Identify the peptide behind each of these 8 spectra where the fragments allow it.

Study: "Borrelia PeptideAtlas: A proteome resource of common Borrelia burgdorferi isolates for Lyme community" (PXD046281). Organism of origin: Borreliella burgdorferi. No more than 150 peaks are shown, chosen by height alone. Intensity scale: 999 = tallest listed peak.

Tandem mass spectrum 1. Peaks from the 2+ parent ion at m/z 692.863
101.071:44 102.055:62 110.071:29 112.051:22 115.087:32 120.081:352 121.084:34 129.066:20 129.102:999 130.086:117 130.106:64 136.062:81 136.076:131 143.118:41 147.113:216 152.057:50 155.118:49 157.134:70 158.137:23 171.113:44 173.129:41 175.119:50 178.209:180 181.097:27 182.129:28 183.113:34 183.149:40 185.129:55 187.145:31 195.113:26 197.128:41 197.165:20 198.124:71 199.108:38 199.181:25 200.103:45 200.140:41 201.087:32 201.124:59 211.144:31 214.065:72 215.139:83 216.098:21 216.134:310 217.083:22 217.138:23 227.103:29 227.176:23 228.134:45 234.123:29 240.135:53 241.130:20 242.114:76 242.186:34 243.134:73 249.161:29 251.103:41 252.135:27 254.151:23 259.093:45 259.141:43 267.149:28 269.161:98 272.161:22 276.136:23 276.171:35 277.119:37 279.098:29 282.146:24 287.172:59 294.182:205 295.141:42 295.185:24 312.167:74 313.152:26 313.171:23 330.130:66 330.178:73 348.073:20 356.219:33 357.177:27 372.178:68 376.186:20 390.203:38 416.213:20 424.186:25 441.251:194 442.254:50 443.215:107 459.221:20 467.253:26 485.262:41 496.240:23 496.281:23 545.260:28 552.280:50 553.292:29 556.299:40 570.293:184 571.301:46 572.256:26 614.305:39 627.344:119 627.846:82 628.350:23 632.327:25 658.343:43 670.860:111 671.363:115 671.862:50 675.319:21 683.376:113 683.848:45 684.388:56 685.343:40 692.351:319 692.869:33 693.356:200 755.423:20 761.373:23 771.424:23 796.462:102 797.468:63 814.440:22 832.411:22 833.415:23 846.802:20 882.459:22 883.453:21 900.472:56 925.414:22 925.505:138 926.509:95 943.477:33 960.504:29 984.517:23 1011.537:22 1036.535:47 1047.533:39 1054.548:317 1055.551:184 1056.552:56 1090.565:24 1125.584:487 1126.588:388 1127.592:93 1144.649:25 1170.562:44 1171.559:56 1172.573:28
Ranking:
1. [+42.0106]-SKAEELIEFFK at M+2 (highly likely)
Peak assignments: 102.06: a1, 120.08: immonium F, 121.08: immonium F 13C, 129.10: y1-H2O, 130.09: y1-NH3, 130.11: y1-H2O 13C, 147.11: y1, 240.14: b2-H2O, 276.17: y2-H2O, 294.18: y2, 295.19: y2 13C, 330.13: int AEE, 356.22: int ELI, 372.18: int EEL, 390.20: int IEF, 424.19: int EFF, 441.25: y3, 442.25: y3 13C, 443.22: int AEEL, 485.26: int EELI, 552.28: y4-H2O, 553.29: y4-H2O 13C, 570.29: y4, 571.30: y4 13C, 627.34: y10++, 627.85: y10++ 13C, 628.35: y10++ 13C2, 683.38: y5, 684.39: y5 13C, 796.46: y6, 797.47: y6 13C, 925.51: y7, 926.51: y7 13C, 1036.54: y8-H2O, 1054.55: y8, 1055.55: y8 13C, 1056.55: y8 13C2, 1125.58: y9, 1126.59: y9 13C, 1127.59: y9 13C2

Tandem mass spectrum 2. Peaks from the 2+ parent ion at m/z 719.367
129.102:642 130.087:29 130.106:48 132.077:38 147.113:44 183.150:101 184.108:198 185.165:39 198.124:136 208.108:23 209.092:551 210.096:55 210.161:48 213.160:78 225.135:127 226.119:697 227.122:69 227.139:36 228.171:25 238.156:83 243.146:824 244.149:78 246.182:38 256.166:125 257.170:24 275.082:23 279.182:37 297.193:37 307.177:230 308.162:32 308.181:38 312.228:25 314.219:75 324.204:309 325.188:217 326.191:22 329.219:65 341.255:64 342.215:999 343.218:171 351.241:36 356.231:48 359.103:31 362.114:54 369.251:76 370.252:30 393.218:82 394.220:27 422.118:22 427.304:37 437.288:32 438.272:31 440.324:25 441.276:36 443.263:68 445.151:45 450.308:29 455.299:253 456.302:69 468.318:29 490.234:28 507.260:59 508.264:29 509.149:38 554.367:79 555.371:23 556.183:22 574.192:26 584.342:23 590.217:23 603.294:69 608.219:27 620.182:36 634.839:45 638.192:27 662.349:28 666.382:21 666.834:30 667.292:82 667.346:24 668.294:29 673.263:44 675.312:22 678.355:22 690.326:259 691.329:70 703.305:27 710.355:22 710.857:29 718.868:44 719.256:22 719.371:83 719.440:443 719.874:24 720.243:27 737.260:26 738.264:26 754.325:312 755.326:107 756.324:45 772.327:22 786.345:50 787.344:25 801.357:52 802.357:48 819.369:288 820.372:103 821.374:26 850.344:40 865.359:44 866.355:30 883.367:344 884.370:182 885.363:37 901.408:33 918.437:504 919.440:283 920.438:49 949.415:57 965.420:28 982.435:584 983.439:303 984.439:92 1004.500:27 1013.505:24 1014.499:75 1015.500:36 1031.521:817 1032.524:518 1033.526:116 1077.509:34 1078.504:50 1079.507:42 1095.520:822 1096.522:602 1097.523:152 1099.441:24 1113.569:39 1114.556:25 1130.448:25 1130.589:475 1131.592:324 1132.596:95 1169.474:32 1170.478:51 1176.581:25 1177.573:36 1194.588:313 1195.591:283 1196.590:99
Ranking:
1. NKVIVESC[+57.0215]NM[+15.9949]VK at M+1 (almost certain)
Peak assignments: 129.10: y1-H2O, 130.09: y1-NH3, 130.11: y1-H2O 13C, 147.11: y1, 185.17: int VI-CO, 213.16: int VI, 225.14: b2-H2O, 226.12: b2-NH3, 227.12: b2-NH3 13C, 228.17: y2-H2O, 243.15: b2, 244.15: b2 13C, 246.18: y2, 275.08: int C[+57.0215]N, 312.23: int VIV, 314.22: a3, 324.20: b3-H2O, 325.19: b3-NH3, 326.19: b3-NH3 13C, 329.22: y3-CH4SO, 341.26: int KVI, 342.22: b3, 343.22: b3 13C, 362.11: int SC[+57.0215]N, 393.22: y3, 394.22: y3 13C, 422.12: int C[+57.0215]NM[+15.9949], 427.30: a4, 437.29: b4-H2O, 438.27: b4-NH3, 440.32: int KVIV, 441.28: int VIVE, 443.26: y4-CH4SO, 455.30: b4, 456.30: b4 13C, 490.23: y4-NH3, 507.26: y4, 508.26: y4 13C, 509.15: int SC[+57.0215]NM[+15.9949], 554.37: b5, 555.37: b5 13C, 603.29: y5-CH4SO, 666.38: b6-NH3, 667.29: y5, 668.29: y5 13C, 690.33: y6-CH4SO, 691.33: y6-CH4SO 13C, 710.36: p-NH3++, 710.86: p-NH3++ 13C, 718.87: p++, 719.37: p++ 13C, 719.87: p++ 13C2, 754.33: y6, 755.33: y6 13C, 756.32: y6 13C2, 819.37: y7-CH4SO, 820.37: y7-CH4SO 13C, 821.37: y7-CH4SO 13C2, 865.36: y7-H2O, 866.36: y7-H2O 13C, 883.37: y7, 884.37: y7 13C, 885.36: y7 13C2, 918.44: y8-CH4SO, 919.44: y8-CH4SO 13C, 920.44: y8-CH4SO 13C2, 982.44: y8, 983.44: y8 13C, 984.44: y8 13C2, 1031.52: y9-CH4SO, 1032.52: y9-CH4SO 13C, 1033.53: y9-CH4SO 13C2, 1077.51: y9-H2O, 1078.50: y9-H2O 13C, 1079.51: y9-H2O 13C2, 1095.52: y9, 1096.52: y9 13C, 1097.52: y9 13C2, 1130.59: y10-CH4SO, 1131.59: y10-CH4SO 13C, 1132.60: y10-CH4SO 13C2, 1176.58: y10-H2O, 1177.57: y10-NH3, 1194.59: y10, 1195.59: y10 13C, 1196.59: y10 13C2

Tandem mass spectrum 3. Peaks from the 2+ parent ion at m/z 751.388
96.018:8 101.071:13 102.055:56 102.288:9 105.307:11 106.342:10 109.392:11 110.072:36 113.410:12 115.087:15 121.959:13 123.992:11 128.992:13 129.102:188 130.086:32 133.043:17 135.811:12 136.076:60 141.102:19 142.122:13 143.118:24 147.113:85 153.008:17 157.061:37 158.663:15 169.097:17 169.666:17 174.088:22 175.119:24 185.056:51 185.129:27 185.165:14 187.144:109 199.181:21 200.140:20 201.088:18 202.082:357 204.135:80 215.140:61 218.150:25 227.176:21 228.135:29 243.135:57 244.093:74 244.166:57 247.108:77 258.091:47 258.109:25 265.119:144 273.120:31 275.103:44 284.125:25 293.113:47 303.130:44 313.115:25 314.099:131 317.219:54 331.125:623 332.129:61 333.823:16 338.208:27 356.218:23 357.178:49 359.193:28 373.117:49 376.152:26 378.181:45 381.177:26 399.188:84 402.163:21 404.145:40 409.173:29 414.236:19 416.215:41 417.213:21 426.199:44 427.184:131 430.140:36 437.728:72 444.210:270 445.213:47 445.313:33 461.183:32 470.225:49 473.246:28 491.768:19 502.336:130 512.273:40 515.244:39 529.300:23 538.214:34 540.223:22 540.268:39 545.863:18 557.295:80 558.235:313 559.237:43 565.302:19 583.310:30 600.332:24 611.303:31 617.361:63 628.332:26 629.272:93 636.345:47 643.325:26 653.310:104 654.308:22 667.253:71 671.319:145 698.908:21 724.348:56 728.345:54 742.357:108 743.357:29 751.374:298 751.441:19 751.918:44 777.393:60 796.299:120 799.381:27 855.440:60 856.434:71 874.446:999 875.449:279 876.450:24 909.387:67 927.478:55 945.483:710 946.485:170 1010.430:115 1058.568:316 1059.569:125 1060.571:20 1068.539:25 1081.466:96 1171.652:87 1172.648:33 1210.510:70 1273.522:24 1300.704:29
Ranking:
1. SNELLAPC[+57.0215]DGKIGK (almost certain)
Peak assignments: 102.06: immonium E, 129.10: y1-H2O, 130.09: y1-NH3, 133.04: immonium C(cam), 141.10: int AP-CO, 147.11: y1, 169.10: int AP, 174.09: a2, 185.06: b2-NH3, 185.13: int LA, 199.18: int LL-CO, 202.08: b2, 204.14: y2, 215.14: int EL-CO, 227.18: int LL, 243.14: int EL, 244.09: int NE, 258.09: int PC[+57.0215], 303.13: a3, 313.12: b3-H2O, 314.10: b3-NH3, 317.22: y3, 331.13: b3, 332.13: b3 13C, 338.21: int ELL-H2O, 356.22: int ELL, 357.18: int NEL, 373.12: int PC[+57.0215]D, 414.24: int DGKI, 416.22: a4, 417.21: a4 13C, 426.20: b4-H2O, 427.18: b4-NH3, 430.14: int PC[+57.0215]DG, 437.73: y8++, 444.21: b4, 445.21: b4 13C, 445.31: y4, 461.18: int C[+57.0215]DGK, 473.25: y9++, 502.34: y5, 529.30: a5, 540.27: b5-NH3, 557.30: b5, 558.24: int PC[+57.0215]DGK, 559.24: int PC[+57.0215]DGK 13C, 600.33: y6-NH3, 611.30: b6-NH3, 617.36: y6, 628.33: b6, 671.32: int PC[+57.0215]DGKI, 777.39: y7, 856.43: y8-H2O, 874.45: y8, 875.45: y8 13C, 876.45: y8 13C2, 927.48: y9-H2O, 945.48: y9, 946.49: y9 13C, 1058.57: y10, 1059.57: y10 13C, 1060.57: y10 13C2, 1171.65: y11, 1172.65: y11 13C, 1300.70: y12

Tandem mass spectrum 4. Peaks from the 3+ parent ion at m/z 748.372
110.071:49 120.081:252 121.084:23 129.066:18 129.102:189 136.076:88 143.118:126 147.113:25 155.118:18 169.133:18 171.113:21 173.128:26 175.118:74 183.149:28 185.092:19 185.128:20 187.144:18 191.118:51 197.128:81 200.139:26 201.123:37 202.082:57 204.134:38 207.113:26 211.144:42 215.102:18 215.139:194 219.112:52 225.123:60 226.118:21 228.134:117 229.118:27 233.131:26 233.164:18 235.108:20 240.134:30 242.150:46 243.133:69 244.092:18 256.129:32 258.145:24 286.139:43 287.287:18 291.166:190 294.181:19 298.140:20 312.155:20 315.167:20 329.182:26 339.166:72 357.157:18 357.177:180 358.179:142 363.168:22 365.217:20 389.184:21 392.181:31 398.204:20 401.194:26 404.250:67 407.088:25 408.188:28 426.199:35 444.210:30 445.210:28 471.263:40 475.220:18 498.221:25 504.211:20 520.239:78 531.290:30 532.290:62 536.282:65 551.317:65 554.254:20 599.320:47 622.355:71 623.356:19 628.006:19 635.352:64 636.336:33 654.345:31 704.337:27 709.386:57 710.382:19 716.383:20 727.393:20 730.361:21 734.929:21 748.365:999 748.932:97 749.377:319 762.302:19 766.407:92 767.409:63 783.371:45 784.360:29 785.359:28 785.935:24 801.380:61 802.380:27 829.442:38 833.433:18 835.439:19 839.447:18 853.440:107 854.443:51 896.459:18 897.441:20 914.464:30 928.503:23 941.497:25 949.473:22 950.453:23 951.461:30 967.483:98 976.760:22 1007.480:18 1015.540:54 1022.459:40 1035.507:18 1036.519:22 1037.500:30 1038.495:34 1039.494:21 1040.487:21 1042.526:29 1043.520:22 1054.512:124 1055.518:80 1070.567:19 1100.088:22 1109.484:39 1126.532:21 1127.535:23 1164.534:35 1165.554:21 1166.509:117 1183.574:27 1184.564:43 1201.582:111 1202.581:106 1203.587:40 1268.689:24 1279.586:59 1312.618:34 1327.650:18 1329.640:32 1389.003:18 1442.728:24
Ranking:
1. EINSPIM[+15.9949]IQFSNSGSAFISGK (almost certain)
Peak assignments: 120.08: immonium F, 121.08: immonium F 13C, 129.10: y1-H2O, 147.11: y1, 173.13: int IS-CO, 183.15: int PI-CO, 185.09: int SP, 191.12: int AF-CO, 200.14: int IN-CO, 201.12: int IS, 202.08: int NS, 204.13: y2, 207.11: int FS-CO, 211.14: int PI, 215.14: a2, 219.11: int AF, 225.12: b2-H2O, 228.13: int IN, 235.11: int FS, 240.13: int ISG-H2O, 242.15: int IQ, 243.13: b2, 258.15: int ISG, 291.17: y3, 315.17: int INS, 329.18: a3, 339.17: b3-H2O, 357.18: b3, 358.18: int PIM[+15.9949], 363.17: int QFS, 389.18: int M[+15.9949]IQ, 404.25: y4, 426.20: b4-H2O, 444.21: b4, 445.21: int SPIM[+15.9949], 471.26: int PIM[+15.9949]I, 551.32: y5, 599.32: int PIM[+15.9949]IQ, 622.36: y6, 623.36: y6 13C, 636.34: b6-H2O, 654.35: b6, 709.39: y7, 710.38: y7 13C, 748.37: p+++, 766.41: y8, 767.41: y8 13C, 783.37: b7-H2O, 784.36: b7-NH3, 785.36: b7-NH3 13C, 801.38: b7, 802.38: b7 13C, 853.44: y9, 854.44: y9 13C, 896.46: b8-H2O, 897.44: b8-NH3, 914.46: b8, 949.47: y10-H2O, 950.45: y10-NH3, 967.48: y10, 1042.53: b9, 1043.52: b9 13C, 1054.51: y11, 1055.52: y11 13C, 1183.57: y12-H2O, 1184.56: y12-NH3, 1201.58: y12, 1202.58: y12 13C, 1203.59: y12 13C2, 1312.62: y13-NH3, 1329.64: y13, 1442.73: y14

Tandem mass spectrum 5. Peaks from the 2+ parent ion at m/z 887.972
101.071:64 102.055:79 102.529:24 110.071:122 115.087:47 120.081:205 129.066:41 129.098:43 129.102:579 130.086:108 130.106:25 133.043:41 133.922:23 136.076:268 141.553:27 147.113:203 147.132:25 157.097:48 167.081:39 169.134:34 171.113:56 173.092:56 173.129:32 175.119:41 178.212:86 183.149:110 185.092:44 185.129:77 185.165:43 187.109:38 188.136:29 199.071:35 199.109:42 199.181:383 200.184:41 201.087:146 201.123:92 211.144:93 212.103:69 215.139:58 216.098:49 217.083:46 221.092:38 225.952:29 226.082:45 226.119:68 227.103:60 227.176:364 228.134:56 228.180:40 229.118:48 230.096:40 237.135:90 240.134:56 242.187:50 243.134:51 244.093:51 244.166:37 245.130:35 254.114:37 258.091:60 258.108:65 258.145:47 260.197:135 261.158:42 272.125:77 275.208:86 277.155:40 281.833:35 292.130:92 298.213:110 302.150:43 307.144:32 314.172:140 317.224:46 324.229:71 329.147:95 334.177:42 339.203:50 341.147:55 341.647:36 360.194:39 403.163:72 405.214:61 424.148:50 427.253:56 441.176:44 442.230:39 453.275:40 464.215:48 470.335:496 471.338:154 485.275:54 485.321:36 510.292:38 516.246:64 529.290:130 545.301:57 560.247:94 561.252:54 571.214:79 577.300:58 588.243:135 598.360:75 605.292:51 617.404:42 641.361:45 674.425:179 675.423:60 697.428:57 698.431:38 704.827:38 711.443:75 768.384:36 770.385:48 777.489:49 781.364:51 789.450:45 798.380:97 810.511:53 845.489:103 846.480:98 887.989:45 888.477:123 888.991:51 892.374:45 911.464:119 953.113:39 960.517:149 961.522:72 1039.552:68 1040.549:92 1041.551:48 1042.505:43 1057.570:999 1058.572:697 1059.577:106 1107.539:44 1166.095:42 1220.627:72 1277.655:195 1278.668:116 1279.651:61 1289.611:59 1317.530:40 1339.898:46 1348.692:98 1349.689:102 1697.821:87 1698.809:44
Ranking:
1. LLAEAGYPNGN[+0.9840]GFPILK (highly likely)
2. LLAEAGYPN[+0.9840]GNGFPILK (less likely)
Peak assignments under the best match: 101.07: int AG-CO, 102.06: immonium E, 120.08: immonium F, 129.07: int AG, 129.10: y1-H2O, 130.09: y1-NH3, 130.11: y1-H2O 13C, 136.08: immonium Y, 147.11: y1, 173.09: int AE-CO, 183.15: int PI-CO, 185.13: int LA, 199.18: a2, 200.18: a2 13C, 201.09: int AE, 211.14: int PI, 212.10: int PN, 221.09: int GY, 227.18: b2, 228.18: b2 13C, 242.19: y2-H2O, 245.13: int FP, 254.11: int AEA-H2O, 258.11: int EAG, 260.20: y2, 272.13: int AEA, 292.13: int AGY, 298.21: b3, 302.15: int GFP, 314.17: int LAE, 324.23: int PIL, 329.15: int AEAG, 427.25: b4, 441.18: int PNGN[+0.9840]G, 470.34: y4, 471.34: y4 13C, 529.29: y10++, 588.24: int PNGN[+0.9840]GF, 617.40: y5, 674.43: y6, 675.42: y6 13C, 789.45: y7, 846.48: y8, 911.46: b9-H2O, 960.52: y9, 961.52: y9 13C, 1040.55: y10-NH3, 1041.55: y10-NH3 13C, 1057.57: y10, 1058.57: y10 13C, 1059.58: y10 13C2, 1220.63: y11, 1277.66: y12, 1278.67: y12 13C, 1279.65: y12 13C2, 1348.69: y13, 1349.69: y13 13C

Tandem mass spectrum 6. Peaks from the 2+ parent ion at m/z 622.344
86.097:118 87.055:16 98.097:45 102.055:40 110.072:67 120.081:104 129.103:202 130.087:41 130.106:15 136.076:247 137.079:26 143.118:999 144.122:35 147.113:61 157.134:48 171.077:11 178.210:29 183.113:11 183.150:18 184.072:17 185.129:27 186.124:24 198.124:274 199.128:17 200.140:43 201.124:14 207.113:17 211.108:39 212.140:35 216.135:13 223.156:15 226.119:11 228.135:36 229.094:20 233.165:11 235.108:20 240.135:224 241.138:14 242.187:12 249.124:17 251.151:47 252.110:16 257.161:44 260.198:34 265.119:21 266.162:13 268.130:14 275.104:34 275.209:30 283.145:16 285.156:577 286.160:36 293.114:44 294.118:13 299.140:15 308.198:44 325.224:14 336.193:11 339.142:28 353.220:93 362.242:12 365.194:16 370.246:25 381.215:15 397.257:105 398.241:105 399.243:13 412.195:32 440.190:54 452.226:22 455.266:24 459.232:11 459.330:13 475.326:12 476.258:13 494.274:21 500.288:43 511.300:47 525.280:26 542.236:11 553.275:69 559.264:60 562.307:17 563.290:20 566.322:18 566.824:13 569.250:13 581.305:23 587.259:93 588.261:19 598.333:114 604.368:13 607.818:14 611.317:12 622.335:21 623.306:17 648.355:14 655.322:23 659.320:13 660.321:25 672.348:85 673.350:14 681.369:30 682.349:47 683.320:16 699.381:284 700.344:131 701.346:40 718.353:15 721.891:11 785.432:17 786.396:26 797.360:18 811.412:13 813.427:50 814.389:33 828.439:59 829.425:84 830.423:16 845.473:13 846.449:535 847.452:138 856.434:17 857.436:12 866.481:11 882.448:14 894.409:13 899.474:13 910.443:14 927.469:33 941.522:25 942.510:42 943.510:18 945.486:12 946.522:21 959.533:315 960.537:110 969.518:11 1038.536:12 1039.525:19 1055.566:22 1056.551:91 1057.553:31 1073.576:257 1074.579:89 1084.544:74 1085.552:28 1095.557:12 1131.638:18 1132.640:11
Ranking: unidentified

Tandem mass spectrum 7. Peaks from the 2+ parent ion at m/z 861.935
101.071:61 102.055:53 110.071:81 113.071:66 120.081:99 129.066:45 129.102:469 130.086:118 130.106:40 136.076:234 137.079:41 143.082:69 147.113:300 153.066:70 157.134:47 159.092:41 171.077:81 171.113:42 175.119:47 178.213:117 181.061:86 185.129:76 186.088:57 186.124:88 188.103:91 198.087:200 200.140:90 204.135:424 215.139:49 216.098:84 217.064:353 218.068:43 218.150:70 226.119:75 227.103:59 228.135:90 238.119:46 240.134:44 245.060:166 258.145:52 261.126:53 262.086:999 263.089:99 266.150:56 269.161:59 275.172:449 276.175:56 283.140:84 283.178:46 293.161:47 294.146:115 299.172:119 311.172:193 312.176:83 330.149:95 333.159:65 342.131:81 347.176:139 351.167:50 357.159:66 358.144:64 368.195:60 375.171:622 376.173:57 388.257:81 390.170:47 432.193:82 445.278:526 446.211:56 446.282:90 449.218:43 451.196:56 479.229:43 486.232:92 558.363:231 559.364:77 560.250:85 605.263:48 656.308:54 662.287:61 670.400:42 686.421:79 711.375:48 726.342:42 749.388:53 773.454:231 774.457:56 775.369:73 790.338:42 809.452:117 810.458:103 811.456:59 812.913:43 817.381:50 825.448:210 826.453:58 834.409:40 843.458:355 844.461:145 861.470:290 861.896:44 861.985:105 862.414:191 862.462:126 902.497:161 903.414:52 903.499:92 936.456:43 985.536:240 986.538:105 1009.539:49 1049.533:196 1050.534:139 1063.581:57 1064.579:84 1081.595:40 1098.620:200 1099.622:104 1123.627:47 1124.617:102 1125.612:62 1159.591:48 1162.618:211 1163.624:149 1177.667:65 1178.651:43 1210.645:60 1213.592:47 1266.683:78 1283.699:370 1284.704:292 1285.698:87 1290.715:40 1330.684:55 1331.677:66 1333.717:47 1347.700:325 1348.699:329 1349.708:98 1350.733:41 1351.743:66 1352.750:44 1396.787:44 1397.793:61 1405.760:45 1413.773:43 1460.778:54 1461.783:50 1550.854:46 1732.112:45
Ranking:
1. M[+15.9949]NIGQLM[+15.9949]ESQLGLAGK at M+1 (almost certain)
Peak assignments: 101.07: immonium Q, 102.06: immonium E, 129.07: int AG, 129.10: y1-H2O, 130.09: y1-NH3, 130.11: y1-H2O 13C, 147.11: y1, 157.13: int LA-CO, 171.11: int IG, 185.13: int LA, 186.09: int GQ, 186.12: y2-H2O, 188.10: int SQ-CO, 198.09: b2-CH4SO, 200.14: int NI-CO, 204.14: y2, 216.10: int SQ, 228.14: int NI, 245.06: b2-NH3, 258.15: y3-NH3, 261.13: int LM[+15.9949], 262.09: b2, 263.09: b2 13C, 275.17: y3, 276.18: y3 13C, 299.17: int IGQ, 311.17: b3-CH4SO, 312.18: b3-CH4SO 13C, 347.18: a3, 357.16: b3-H2O, 358.14: b3-NH3, 368.20: b4-CH4SO, 375.17: b3, 376.17: b3 13C, 388.26: y4, 390.17: int LM[+15.9949]E, 432.19: b4, 445.28: y5, 446.21: int GQLM[+15.9949], 446.28: y5 13C, 558.36: y6, 559.36: y6 13C, 560.25: b5, 656.31: b6-NH3, 686.42: y7, 773.45: y8, 774.46: y8 13C, 902.50: y9, 903.50: y9 13C, 985.54: y10-CH4SO, 986.54: y10-CH4SO 13C, 1049.53: y10, 1050.53: y10 13C, 1098.62: y11-CH4SO, 1099.62: y11-CH4SO 13C, 1162.62: y11, 1163.62: y11 13C, 1213.59: b11-CH4SO, 1283.70: y13-CH4SO, 1284.70: y13-CH4SO 13C, 1285.70: y13-CH4SO 13C2, 1347.70: y13, 1348.70: y13 13C, 1349.71: y13 13C2, 1350.73: y13 13C3, 1396.79: y14-CH4SO, 1397.79: y14-CH4SO 13C, 1460.78: y14, 1461.78: y14 13C

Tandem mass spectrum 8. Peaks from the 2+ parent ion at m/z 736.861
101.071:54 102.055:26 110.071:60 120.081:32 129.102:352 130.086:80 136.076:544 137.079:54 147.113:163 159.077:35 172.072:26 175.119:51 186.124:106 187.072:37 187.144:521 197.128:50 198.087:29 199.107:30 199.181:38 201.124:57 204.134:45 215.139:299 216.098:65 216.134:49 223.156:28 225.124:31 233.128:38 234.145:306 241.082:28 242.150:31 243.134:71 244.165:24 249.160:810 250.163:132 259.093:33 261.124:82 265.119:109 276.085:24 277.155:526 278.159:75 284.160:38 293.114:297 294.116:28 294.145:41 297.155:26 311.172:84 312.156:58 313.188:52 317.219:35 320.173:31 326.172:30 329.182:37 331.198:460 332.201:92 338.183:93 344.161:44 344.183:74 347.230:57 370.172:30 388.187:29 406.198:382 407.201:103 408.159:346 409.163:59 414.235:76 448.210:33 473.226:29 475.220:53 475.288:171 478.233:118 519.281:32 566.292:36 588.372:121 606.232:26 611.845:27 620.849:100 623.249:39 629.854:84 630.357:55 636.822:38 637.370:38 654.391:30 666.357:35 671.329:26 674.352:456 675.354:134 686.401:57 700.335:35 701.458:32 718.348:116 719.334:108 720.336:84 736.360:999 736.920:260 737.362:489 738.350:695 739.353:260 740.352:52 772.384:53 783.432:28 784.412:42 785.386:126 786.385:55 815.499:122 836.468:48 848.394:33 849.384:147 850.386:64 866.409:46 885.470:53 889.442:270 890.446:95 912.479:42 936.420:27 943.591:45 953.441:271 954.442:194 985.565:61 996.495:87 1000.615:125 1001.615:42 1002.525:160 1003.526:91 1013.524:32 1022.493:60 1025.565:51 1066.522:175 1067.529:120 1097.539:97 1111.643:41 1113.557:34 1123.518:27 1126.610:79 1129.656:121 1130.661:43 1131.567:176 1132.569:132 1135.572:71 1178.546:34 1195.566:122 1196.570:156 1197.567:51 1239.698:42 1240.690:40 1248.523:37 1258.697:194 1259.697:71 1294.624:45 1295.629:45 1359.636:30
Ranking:
1. IYELSQPYM[+15.9949]PSK at M+1 (almost certain)
Peak assignments: 101.07: immonium Q, 102.06: immonium E, 129.10: y1-H2O, 130.09: y1-NH3, 136.08: immonium Y, 137.08: immonium Y 13C, 147.11: y1, 216.13: y2-H2O, 234.15: y2, 249.16: a2, 250.16: a2 13C, 277.16: b2, 278.16: b2 13C, 311.17: int LSQ-H2O, 313.19: y3-H2O, 329.18: int LSQ, 331.20: y3, 332.20: y3 13C, 388.19: b3-H2O, 406.20: b3, 407.20: b3 13C, 408.16: int PYM[+15.9949], 409.16: int PYM[+15.9949] 13C, 414.24: y4-CH4SO, 478.23: y4, 519.28: b4, 674.35: y6-CH4SO, 675.35: y6-CH4SO 13C, 736.36: p++, 848.39: y7-H2O, 849.38: y7-NH3, 850.39: y7-NH3 13C, 866.41: y7, 889.44: y8-CH4SO, 890.45: y8-CH4SO 13C, 936.42: y8-NH3, 953.44: y8, 954.44: y8 13C, 1002.53: y9-CH4SO, 1003.53: y9-CH4SO 13C, 1066.52: y9, 1067.53: y9 13C, 1123.52: b9-H2O, 1131.57: y10-CH4SO, 1132.57: y10-CH4SO 13C, 1178.55: y10-NH3, 1195.57: y10, 1196.57: y10 13C, 1197.57: y10 13C2, 1294.62: y11-CH4SO, 1295.63: y11-CH4SO 13C